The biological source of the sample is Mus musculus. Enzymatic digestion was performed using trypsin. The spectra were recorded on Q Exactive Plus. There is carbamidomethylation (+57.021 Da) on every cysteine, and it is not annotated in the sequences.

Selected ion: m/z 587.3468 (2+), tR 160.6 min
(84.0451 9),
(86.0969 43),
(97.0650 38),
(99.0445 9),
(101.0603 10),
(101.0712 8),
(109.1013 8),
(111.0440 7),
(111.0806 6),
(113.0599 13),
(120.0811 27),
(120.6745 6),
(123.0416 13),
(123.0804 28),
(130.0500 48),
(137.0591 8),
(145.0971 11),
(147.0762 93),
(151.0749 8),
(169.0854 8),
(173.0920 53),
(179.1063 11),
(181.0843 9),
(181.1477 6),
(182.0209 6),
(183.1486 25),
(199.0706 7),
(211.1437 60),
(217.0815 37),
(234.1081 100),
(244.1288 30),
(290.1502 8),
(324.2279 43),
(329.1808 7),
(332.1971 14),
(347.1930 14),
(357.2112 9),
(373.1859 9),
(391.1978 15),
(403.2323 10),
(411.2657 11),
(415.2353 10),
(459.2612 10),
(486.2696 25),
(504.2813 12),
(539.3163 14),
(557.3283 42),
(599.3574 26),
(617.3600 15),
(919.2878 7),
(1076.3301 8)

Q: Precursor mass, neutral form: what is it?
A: (m/z − 1.00728) × 2 = 1172.679 Da.

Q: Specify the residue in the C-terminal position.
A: Glutamine [Q].

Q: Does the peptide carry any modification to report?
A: The answer is no.

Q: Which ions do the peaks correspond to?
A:
mz,ion
147.0762,y1 +Q
234.1081,y2 +S
347.1930,y3 +L
557.3283,y5 +PI
173.0920,b2 +TA
244.1288,b3 +A
391.1978,b4 +F
504.2813,b5 +L
617.3600,b6 +L
130.0500,y1-NH3
217.0815,y2-NH3
329.1808,y3-H2O
539.3163,y5-H2O
373.1859,b4-H2O
486.2696,b5-H2O
599.3574,b6-H2O
145.0971,a2
183.1486,internal-LP-CO
211.1437,internal-LP
290.1502,internal-AAF
324.2279,internal-LLP
332.1971,internal-AFL
403.2323,internal-AAFL
84.0451,imm. Q-NH3
86.0969,imm. L/I
101.0712,imm. Q
120.0811,imm. F

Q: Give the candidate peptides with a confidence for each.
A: TAAFLLPILSQ
Confidence in the match: 0.99

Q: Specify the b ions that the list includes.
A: b2, b3, b4, b5 and b6.

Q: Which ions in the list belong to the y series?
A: y1, y2, y3 and y5.

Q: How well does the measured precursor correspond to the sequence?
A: A theoretical m/z of 587.3475 puts the error at -1.2 ppm.